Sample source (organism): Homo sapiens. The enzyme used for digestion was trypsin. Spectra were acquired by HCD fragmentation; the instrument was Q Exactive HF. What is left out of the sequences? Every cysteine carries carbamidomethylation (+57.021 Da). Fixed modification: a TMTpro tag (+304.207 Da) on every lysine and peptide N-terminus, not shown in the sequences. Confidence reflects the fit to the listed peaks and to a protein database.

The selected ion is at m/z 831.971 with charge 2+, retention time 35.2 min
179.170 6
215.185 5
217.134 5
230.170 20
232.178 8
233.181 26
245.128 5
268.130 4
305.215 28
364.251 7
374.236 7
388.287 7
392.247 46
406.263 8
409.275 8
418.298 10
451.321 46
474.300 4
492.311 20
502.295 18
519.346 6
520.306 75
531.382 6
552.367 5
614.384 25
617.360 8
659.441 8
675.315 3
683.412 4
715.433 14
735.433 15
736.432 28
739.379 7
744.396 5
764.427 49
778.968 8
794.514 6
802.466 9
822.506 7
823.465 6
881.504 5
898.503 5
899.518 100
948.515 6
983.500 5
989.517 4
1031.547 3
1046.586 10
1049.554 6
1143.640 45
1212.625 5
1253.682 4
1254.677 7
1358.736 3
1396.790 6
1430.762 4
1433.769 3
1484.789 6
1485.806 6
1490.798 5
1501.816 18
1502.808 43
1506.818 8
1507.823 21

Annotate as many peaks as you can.
PF-CO internal 217.13
PF internal 245.13
intact tag 305.22
a1 364.25
b1 392.25
y1 451.32
a2 492.31
b2-H2O 502.30
b2 520.31
y2 614.38
b3 617.36
y3 715.43
a4 736.43
b4 764.43
y4 802.47
precursor-NH3++ 823.47
y5-H2O 881.50
y5 899.52
b6 948.52
b7-H2O 1031.55
y6 1046.59
b7 1049.55
y7 1143.64
b8 1212.63
y8-H2O 1253.68
y8-NH3 1254.68

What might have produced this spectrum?
SQPFPSTYK [99%]

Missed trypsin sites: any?
It has none.

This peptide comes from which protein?
Galactocerebrosidase (GALC, P54803), residues 483 to 491.

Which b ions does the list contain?
b1, b2, b3, b4, b6, b7 and b8.